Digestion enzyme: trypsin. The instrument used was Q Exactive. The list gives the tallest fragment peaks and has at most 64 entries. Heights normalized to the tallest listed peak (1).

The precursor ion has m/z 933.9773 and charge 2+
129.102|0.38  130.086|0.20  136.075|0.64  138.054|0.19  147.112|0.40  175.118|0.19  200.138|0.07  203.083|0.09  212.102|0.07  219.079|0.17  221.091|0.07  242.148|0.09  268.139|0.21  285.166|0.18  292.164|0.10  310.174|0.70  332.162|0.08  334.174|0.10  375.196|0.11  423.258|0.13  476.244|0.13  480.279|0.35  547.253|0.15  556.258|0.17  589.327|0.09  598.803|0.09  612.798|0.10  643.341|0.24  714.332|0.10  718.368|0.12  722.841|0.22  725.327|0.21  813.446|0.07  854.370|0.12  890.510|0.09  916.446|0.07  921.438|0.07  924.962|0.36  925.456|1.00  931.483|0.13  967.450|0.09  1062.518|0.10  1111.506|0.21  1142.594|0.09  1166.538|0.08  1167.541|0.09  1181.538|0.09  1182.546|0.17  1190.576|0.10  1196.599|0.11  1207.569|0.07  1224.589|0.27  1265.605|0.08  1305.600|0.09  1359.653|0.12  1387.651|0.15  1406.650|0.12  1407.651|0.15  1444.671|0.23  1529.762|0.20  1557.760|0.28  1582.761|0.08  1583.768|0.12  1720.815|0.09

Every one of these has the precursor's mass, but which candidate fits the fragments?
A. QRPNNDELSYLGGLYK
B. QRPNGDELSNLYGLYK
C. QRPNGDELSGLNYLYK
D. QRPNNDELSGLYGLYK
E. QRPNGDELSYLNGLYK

Result: D, QRPNNDELSGLYGLYK.

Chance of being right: 0.90
Fragment matches:
925.456 parent-NH3++
310.174 y2+
136.075 imm. Y
147.112 y1+
129.102 y1-H2O+
924.962 parent-H2O++
480.279 y4+
1557.760 b14+
1224.589 b11+
643.341 y5+
1444.671 b13+
722.841 b13++
1111.506 b10+
725.327 b6+
268.139 b2-NH3+
130.086 y1-NH3+
1529.762 a14+
285.166 b2+
556.258 b10++
1387.651 b12+
547.253 b10-H2O++
423.258 y3+
1583.768 y14+ iso1
1359.653 a12+
854.370 b7+
1196.599 a11+
612.798 b11++
292.164 y2-H2O+
714.332 b13-NH3++
334.174 GLY internal
1720.815 b15+
967.450 b8+
1142.594 y10+
1582.761 y14+
813.446 y7+
212.102 PN internal
221.091 YG internal
1207.569 b11-NH3+